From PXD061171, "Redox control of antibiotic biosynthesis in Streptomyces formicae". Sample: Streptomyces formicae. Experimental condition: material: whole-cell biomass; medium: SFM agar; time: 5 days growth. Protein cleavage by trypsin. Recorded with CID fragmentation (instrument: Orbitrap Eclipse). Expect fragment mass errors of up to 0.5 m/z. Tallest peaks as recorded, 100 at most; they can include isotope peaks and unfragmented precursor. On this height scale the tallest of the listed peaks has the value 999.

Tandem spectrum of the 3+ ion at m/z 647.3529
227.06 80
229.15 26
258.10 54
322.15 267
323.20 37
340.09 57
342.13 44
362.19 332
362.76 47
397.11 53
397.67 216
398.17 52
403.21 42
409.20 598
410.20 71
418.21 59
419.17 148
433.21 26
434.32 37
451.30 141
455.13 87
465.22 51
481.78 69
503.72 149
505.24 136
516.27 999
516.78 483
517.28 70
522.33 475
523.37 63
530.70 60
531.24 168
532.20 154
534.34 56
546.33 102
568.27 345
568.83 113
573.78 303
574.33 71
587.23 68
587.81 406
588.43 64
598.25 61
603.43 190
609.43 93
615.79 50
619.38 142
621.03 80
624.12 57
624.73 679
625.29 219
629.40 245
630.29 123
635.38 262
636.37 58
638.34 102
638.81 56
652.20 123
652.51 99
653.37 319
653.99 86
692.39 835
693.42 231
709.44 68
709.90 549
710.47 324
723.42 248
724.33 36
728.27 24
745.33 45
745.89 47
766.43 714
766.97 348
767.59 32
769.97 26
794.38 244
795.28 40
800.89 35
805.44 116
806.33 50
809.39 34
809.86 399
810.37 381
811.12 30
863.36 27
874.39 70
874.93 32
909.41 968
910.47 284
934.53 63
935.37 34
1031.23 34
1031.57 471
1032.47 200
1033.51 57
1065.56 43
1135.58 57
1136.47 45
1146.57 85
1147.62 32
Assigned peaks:
y2 +FR	322.15
y3 +S	409.20
y4 +I	522.33
y5 +I	635.38
y6 +G	692.39
y7 +L	805.44
y7^2	403.21
y8 +E	934.53
y9 +P	1031.57
y9^2	516.27
y10 +D	1146.57
y10^2	573.78
y11^2 +A	609.43
b1 +[TMTpro]-E	434.32
b2 +A	505.24
b3 +F	652.20
b4 +A	723.42
b5 +A	794.38
b5^2	397.67
b6 +D	909.41
b7^2 +P	503.72
b8 +E	1135.58
b8^2	568.27
b9^2 +L	624.73
b10^2 +G	653.37
b11^2 +I	709.90
b12^2 +I	766.43
b13^2 +S	809.86
y3+i	410.20
y4+i	523.37
y5+i	636.37
y6+i	693.42
b4+i	724.33
b5+i	795.28
y7+i	806.33
b6+i	910.47
y8+i	935.37
y9+i	1032.47
b8+i	1136.47
y10+i	1147.62
ID: [TMTpro]-EAFAADPELGIISFR (99%)
Modified residues: a TMTpro tag on the N-terminus
Formula: C83[13C]7H139N19[15N]2O26
Monoisotopic mass: 1939.0376 Da
Mass error: -0.4 ppm
Taxon: Streptomyces formicae
Order not fixed by the main ion series: F14-R15